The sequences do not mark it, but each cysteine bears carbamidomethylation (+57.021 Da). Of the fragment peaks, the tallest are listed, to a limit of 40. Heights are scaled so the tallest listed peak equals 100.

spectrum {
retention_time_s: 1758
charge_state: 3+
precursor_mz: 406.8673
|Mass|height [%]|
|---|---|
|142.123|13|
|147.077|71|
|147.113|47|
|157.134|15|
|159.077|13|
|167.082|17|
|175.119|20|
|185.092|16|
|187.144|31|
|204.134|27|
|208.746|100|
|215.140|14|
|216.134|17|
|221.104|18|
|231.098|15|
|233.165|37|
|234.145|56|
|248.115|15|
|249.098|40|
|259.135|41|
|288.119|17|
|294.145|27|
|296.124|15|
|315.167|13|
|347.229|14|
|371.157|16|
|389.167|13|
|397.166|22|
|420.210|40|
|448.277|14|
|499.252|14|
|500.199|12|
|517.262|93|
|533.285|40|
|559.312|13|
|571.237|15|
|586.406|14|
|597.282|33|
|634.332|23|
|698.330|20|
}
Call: TEASEALPSEGK - very high, 99%
Modifications: none | Formula: C50H83N13O22 | Calculated mass: 1217.5776 Da | Precursor mass error: +2.1 ppm | Matched intensity: 33% | Cleavages seen: 6 of 11 | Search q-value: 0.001 | Source protein: Chromogranin-A (Chga, P26339) | Precursor neutral mass: 1217.580 Da | Order taken from the database: T1-E2, A3-S4, E5-L7, S9-E10
Ion assignments: y1 at 147.113, y2 at 204.134, y4 at 420.210, y5 at 517.262, y5++ at 259.135, b2 at 231.098, b4 at 389.167, y3-H2O at 315.167, y5-H2O at 499.252, b4-H2O at 371.157, b5-H2O at 500.199, b6-H2O at 571.237, internal EAS at 288.119

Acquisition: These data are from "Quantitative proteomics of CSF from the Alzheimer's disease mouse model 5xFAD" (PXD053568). Taxonomy: Mus musculus. Experimental condition: material: cerebrospinal fluid. For digestion, trypsin was used. Peptides were fragmented with HCD and the spectra were recorded on Q Exactive HF.